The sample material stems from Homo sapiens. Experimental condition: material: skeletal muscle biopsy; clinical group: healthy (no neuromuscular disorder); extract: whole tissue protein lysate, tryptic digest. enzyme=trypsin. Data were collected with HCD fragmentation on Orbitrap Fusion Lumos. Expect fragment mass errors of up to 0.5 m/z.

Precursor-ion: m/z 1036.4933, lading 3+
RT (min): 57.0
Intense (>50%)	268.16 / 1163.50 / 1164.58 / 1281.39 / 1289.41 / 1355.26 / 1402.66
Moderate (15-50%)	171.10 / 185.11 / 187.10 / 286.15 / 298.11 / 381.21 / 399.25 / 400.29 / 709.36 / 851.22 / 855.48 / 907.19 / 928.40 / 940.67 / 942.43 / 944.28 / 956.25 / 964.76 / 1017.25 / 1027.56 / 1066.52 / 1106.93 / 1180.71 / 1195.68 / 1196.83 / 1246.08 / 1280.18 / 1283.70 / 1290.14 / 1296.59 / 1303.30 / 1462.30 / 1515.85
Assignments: 709.36 y5+, 1066.52 y18++, 1195.68 y20++ +EE, 1246.08 y21++ +T, 1289.41 y22++ +S, 1355.26 y23++ +M, 1462.30 y25++ +TL, 185.11 b2+ +LA, 286.15 b3+ +T, 399.25 b4+ +L, 907.19 b16++, 1106.93 b20++, 1281.39 b23++ +SVY, 268.16 b3-H2O+, 381.21 b4-H2O+
Match: LATLMSTEEGRPHFELMPGN[+0.9840]SVYHFDK
Probability correct: 0.55
Other possibilities: LATLMSTEEGR[+0.9840]PHFELMPGNSVYHFDK (prob. 0.05)
The site of the modification is ambiguous.
Observed mass: 3106.458 Da